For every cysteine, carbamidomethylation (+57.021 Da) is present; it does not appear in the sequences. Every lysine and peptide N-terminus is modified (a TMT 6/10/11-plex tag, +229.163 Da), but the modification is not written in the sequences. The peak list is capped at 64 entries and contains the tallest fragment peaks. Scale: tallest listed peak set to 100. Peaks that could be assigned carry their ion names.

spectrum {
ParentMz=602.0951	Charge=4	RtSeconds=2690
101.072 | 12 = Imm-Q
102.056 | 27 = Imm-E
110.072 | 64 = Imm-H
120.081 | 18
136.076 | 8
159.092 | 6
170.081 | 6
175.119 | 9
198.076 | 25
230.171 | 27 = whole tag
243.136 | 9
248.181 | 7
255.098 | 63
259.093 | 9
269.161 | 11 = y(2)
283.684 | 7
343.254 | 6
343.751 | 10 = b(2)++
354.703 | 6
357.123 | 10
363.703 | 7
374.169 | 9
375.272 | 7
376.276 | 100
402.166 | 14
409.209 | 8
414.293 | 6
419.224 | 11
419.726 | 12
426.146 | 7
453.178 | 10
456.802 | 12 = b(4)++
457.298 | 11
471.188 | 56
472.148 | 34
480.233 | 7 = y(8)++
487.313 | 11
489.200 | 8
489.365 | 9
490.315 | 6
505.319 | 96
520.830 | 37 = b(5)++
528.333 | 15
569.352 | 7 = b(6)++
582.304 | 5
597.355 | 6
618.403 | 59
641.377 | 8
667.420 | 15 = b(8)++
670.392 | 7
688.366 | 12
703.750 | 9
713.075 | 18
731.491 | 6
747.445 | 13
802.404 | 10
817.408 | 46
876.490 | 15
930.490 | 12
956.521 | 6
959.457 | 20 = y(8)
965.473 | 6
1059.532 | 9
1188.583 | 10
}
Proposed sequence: KVPEQPPVLPQLDSQHL and a sodium ion in place of a proton (+21.982 Da), position not fixed by the fragments
Probability: 0.40
Measured neutral mass: 2404.351 Da

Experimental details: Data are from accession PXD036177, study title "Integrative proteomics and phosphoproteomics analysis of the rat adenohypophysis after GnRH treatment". The sample analysed here came from Rattus norvegicus. The sample: material: adenohypophysis; multiplexed conditions: negative control and GnRH (gonadorelin) treated. enzyme=trypsin. The mass spectrometer used was Q Exactive HF, with HCD as the fragmentation method.